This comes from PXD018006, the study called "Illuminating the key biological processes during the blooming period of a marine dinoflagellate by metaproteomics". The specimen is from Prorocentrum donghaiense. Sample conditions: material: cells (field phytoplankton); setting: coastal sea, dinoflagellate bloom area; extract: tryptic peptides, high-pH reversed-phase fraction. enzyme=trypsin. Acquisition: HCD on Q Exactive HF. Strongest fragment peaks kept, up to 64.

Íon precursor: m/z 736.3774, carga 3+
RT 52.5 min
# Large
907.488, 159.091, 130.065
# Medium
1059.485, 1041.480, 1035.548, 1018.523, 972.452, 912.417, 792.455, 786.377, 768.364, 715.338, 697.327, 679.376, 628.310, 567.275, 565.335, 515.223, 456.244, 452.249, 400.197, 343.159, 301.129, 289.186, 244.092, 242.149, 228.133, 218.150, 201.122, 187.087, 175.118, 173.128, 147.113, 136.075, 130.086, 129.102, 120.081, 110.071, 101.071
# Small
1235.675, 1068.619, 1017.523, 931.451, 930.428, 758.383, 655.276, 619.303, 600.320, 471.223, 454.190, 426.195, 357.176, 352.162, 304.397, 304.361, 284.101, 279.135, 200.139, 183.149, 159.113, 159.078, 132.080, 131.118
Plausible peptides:
#1 YHVDLSAWSLQDLNLYAAK: 0.99
PTMs: none
Formula: C102H151N25O30
Theoretical neutral mass: 2206.1059 Da
Precursor mass error: +2.0 ppm
Bond coverage: 17 of 18
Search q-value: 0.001
From protein: Glycosyl transferase family 25 domain-containing protein (PCOR1329_LOCUS47808, A0ABN9UEB7)
Position in protein: 282-300
Stretches of unproven order: Y1-H2
Matched peaks:
ion	m/z
immonium W	159.091
y8	907.488
b7	786.377
b2	301.129
y3	289.186
y4	452.249
y9	1035.548
y1-H2O	129.102
y1	147.113
y2	218.150
immonium Q	101.071
y7	792.455
b7-H2O	768.364
y2-NH3	201.122
immonium H	110.071
y9-NH3	1018.523
immonium Y	136.075
internal-QD	244.092
b6-H2O	697.327
b3	400.197
b5	628.310
y6	679.376
b9	1059.485
b9-H2O	1041.480
b6	715.338
internal-LN	228.133
internal-DLN	343.159
y5	565.335
y1-NH3	130.086
internal-LQ	242.149
b8	972.452
b4	515.223
internal-DLNL	456.244
y2-H2O	200.139
y9-H2O	1017.523
internal-LQD	357.176
a7	758.383
internal-SA	159.078
y11	1235.675
internal-QDLN	471.223
internal-HVD	352.162